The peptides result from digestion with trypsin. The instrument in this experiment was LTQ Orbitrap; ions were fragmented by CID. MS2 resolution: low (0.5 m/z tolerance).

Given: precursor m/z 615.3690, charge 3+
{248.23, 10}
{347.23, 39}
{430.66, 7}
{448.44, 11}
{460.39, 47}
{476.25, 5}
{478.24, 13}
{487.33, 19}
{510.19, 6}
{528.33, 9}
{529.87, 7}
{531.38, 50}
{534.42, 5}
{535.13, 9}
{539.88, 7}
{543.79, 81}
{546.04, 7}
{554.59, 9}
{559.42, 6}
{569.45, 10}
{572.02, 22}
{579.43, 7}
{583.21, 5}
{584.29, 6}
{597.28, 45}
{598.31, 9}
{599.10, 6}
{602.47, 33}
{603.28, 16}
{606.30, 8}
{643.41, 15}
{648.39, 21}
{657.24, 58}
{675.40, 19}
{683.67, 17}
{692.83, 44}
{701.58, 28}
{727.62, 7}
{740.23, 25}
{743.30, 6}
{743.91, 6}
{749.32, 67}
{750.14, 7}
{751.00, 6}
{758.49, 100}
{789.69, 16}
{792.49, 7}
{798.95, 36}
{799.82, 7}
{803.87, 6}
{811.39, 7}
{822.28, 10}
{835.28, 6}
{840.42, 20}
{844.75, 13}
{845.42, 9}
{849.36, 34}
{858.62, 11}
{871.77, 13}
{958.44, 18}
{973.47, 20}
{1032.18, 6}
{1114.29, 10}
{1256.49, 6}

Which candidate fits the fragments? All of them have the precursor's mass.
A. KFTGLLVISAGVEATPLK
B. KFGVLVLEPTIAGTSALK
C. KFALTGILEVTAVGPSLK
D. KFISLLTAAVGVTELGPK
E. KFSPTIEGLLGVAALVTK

Answer: E
How many b and y ions does each candidate match? 4 for A, 5 for B, 11 for C, 7 for D and 20 for E.

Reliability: high
Annotation: y2 at 248.23, y3 at 347.23, y4 at 460.39, b9-H2O 2+ at 478.24, b9 2+ at 487.33, y5 at 531.38, b10 2+ at 543.79, y6 at 602.47, y6 iso1 at 603.28, b13-H2O 2+ at 648.39, b13 2+ at 657.24, y14 2+ or b14 2+ at 692.83, y7 at 701.58, b15 2+ at 749.32, y8 at 758.49, b16 2+ at 798.95, b17 2+ at 849.36, y17 2+ at 858.62, b9 at 973.47